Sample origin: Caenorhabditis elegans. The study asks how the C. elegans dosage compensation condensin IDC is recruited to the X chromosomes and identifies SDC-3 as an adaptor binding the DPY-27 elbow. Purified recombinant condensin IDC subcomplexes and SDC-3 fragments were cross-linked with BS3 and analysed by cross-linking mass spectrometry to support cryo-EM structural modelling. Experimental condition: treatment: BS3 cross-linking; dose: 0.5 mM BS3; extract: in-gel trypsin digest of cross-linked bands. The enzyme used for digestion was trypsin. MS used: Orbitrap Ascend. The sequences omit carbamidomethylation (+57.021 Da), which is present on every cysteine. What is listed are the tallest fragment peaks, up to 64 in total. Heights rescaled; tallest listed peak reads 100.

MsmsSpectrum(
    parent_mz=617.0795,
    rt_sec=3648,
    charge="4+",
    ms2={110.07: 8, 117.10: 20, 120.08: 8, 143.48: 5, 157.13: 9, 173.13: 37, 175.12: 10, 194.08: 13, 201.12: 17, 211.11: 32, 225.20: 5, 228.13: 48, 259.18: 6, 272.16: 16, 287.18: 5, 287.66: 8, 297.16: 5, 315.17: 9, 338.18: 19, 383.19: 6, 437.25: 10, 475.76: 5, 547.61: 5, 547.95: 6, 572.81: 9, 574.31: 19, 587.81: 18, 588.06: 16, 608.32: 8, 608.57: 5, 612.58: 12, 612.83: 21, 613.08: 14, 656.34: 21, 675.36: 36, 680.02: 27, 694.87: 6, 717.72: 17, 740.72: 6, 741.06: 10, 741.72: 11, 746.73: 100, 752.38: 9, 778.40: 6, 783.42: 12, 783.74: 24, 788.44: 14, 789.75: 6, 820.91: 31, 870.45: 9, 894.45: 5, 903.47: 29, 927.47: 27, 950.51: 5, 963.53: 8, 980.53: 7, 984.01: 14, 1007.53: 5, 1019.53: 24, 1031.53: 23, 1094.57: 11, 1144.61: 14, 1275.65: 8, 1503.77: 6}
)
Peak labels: Imm-H = 110.07, internal SL-CO = 173.13, y1 = 175.12, internal SL = 201.12, b2-NH3 = 211.11, b2 = 228.13, internal SLA = 272.16, y4 2+ = 287.66, b3-H2O = 297.16, b3 = 315.17, y2 = 338.18, y3 = 437.25, y13 3+ = 547.61, y13 3+ iso1 = 547.95, y9 2+ = 572.81, y4 = 574.31, precursor-H2O 4+ = 612.58, precursor-NH3 4+ = 612.83, precursor-NH3 4+ iso1 = 613.08, y16 3+ = 656.34, y5 = 675.36, y17 3+ = 680.02, y11 2+ = 694.87, y18 3+ = 717.72, y19 3+ = 746.73, y12 2+ = 752.38, y6 = 788.44, y13 2+ = 820.91, y14 2+ = 870.45, y7 = 903.47, y15 2+ = 927.47, y16 2+ = 984.01, y17 2+ = 1019.53, y8 = 1031.53, y9 = 1144.61, y10 = 1275.65, y12 = 1503.77
Best candidate: VQSLAINVHDLMLQDITHVYR
Confidence in the match: 0.99
Mods: none
Monoisotopic mass: 2464.2897 Da
Precursor mass error: -0.3 ppm
Backbone bonds with an ion: 19 of 20
Taxon: Caenorhabditis elegans
Specificity: one end was not made by the enzyme
Residues the ladder does not order: V1-Q2